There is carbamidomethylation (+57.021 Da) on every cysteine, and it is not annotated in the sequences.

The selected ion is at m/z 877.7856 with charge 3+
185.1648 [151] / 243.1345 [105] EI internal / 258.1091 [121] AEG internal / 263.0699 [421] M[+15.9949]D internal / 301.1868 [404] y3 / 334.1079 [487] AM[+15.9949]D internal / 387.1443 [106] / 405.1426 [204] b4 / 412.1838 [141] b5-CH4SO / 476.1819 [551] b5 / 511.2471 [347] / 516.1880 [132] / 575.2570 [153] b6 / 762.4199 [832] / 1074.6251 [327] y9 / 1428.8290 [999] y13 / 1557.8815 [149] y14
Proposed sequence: AAM[+15.9949]DAVAEGEIEPGTVIVIRYEGPK
Confidence in the match: 0.90
Chemical formula: C115H187N29O39S
Error: +3.3 ppm
Explained intensity: 72%
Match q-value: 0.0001
Neutral mass: 2630.335 Da

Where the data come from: The sample was sourced from Microbacterium sp. The sample: strain: HG3. Digestion of the proteins employed trypsin. The instrument in this experiment was Q Exactive HF.